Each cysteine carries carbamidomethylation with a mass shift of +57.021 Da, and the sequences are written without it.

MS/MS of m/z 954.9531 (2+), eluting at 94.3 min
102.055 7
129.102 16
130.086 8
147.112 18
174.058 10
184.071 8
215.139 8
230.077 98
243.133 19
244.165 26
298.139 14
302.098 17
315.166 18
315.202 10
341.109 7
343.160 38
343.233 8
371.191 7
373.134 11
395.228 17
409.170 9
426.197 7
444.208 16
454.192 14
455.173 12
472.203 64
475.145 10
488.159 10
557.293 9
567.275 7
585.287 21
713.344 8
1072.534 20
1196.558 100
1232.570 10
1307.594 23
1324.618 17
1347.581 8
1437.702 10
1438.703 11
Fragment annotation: 147.112 [y1] | 395.228 [y3] | 1196.558 [y10] | 1324.618 [y11] | 1437.702 [y12] | 230.077 [b2] | 343.160 [b3] | 472.203 [b4] | 585.287 [b5] | 713.344 [b6] | 129.102 [y1-H2O] | 130.086 [y1-NH3] | 1307.594 [y11-NH3] | 454.192 [b4-H2O] | 455.173 [b4-NH3] | 567.275 [b5-H2O] | 315.166 [a3] | 444.208 [a4] | 557.293 [a5] | 215.139 [internal IT] | 243.133 [internal IE] | 371.191 [internal EIQ] | 102.055 [immonium E] | 1438.703 [y12 M+1]
Top hit: NN(deam)IEIQPTSNCEITFK
Confidence: 55%
Runners-up: N(deam)NIEIQPTSNCEITFK [30%]
Species: Homo sapiens

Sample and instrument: Taxonomy: Homo sapiens. The protein sample was treated with trypsin for digestion. These are HCD spectra.